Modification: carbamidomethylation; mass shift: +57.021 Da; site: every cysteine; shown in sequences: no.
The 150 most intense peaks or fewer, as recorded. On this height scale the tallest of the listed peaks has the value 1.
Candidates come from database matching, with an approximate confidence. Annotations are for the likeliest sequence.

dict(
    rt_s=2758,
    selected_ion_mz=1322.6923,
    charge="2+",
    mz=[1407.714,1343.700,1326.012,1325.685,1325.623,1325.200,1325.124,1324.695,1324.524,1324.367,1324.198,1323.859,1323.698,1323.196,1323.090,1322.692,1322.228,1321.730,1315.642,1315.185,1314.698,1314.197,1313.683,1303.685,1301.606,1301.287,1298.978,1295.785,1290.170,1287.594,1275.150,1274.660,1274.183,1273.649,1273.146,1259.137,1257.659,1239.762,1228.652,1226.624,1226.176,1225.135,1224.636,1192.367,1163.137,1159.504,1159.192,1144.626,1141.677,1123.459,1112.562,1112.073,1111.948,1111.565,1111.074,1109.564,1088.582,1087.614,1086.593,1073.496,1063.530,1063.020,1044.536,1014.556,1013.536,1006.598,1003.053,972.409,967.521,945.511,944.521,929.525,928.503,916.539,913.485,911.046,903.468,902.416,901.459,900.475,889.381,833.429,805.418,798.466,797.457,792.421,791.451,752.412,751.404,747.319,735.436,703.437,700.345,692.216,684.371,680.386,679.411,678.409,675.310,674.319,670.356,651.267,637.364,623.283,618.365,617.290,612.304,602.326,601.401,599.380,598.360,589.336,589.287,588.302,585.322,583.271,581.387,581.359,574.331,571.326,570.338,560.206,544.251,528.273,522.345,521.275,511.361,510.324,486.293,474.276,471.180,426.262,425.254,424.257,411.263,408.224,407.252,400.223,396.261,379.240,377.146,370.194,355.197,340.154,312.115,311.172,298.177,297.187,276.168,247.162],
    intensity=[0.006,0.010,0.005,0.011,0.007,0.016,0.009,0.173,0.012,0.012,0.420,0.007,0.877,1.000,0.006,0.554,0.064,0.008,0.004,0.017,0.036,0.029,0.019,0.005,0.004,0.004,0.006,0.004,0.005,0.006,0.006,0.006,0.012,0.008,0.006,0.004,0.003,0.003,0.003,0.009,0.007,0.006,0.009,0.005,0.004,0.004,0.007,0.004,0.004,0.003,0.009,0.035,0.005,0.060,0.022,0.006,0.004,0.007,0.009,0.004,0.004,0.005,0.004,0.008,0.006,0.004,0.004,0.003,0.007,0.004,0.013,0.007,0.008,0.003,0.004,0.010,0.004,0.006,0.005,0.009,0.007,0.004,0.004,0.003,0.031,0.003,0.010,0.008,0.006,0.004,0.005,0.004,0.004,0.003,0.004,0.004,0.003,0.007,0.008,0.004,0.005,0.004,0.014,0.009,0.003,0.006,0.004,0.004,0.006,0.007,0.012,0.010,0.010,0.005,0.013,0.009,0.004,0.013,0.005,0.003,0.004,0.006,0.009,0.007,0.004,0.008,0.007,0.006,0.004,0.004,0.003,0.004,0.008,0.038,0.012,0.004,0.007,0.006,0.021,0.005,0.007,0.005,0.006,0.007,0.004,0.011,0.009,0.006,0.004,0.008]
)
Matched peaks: parent++ iso1 1323.196; parent++ iso2 1323.698; parent++ 1322.692; parent++ iso3 1324.198; b4 424.257; b7 797.457; y19++ 1111.074; a4 396.261; parent-H2O++ 1313.683; b8 944.521; b3 311.172; b12 1343.700; y21++ 1224.636; y21++ iso1 1225.135; y12-NH3++ 700.345; b6 684.371; y5-H2O 618.365; b7 iso1 798.466
Putative IDs:
- VPNIPYLFGNLDGTVFFNDVFKK [90%]
Monoisotopic mass: 2643.3737 Da | Mass error: -1.4 ppm | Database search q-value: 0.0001 | Residues the ladder does not order: V1-P2, P5-Y6, G9-D12, G13-K23

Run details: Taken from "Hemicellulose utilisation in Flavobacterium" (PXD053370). The origin of the sample is Flavobacterium sp. F52. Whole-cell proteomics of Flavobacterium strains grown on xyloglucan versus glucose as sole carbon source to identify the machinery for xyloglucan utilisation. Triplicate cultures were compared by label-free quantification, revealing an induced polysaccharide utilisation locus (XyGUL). The sample: strain: DSM2064 (UW101); material: whole cells; medium: minimal A medium with glucose. Protease used: trypsin. Instrument of acquisition: Orbitrap Fusion.